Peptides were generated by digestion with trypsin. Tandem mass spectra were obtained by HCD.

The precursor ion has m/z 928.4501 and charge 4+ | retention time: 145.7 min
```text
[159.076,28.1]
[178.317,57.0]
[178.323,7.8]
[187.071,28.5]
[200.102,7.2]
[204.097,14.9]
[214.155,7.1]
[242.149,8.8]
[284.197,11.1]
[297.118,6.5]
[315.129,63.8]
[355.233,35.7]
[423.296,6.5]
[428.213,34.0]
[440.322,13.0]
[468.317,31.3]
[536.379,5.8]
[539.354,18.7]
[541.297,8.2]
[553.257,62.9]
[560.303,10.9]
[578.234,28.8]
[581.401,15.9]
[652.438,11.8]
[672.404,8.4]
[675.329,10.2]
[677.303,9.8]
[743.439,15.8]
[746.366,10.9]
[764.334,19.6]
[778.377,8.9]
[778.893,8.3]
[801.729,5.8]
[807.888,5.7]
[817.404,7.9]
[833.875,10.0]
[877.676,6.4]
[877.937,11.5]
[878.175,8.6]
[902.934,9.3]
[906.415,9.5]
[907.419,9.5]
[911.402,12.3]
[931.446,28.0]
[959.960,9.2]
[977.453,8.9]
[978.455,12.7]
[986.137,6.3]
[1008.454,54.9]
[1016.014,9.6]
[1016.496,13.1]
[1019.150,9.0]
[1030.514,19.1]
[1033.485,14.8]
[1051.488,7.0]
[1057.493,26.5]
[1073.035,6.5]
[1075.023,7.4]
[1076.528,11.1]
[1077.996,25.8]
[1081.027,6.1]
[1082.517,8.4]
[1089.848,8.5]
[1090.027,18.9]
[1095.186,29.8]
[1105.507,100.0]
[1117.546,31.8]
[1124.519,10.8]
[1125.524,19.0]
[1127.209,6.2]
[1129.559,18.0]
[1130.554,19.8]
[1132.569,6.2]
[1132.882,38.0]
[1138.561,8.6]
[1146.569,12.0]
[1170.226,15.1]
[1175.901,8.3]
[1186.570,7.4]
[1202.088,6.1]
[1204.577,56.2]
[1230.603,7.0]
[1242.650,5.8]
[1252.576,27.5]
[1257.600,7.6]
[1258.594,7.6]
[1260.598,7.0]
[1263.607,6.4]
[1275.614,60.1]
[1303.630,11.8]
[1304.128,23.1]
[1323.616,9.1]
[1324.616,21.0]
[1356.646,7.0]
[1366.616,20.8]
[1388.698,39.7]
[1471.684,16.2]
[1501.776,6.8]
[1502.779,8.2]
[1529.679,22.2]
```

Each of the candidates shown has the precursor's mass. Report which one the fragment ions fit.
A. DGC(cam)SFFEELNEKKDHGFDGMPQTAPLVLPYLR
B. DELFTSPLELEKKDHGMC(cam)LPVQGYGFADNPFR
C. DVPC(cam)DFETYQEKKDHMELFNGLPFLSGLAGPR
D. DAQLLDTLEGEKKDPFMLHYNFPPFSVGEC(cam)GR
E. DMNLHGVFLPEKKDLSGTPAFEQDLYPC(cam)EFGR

Option D.

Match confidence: 0.99
Ion assignments:
mz,ion
159.076,a2
187.071,b2
200.102,internal-AQ
214.155,internal-QL-CO
242.149,internal-QL
297.118,b3-H2O
315.129,b3
428.213,b4
541.297,b5
553.257,y10 2+
578.234,y5
677.303,y6
764.334,y7
778.893,b14 2+
833.875,y14 2+
911.402,y8
1008.454,y9
1019.150,y26 3+
1057.493,y27 3+
1077.996,y18 2+
1095.186,y28 3+
1105.507,y10
1132.882,y29 3+
1252.576,y11
1263.607,y21 2+
1303.630,b22 2+
1304.128,b22 2+ isotope
1356.646,y23 2+
1366.616,y12
1529.679,y13
Probable co-eluting peptide: GLIALLASSVNAADGNIEK (2+), giving b3 284.197, b4 355.233, b5 468.317, y5 560.303, b6 581.401, b7 652.438, y6 675.329, y7 746.366, y8 817.404, y9 931.446, y10 1030.514, y11 1117.546, y12 1204.577, y13 1275.614, y14 1388.698, y15 1501.776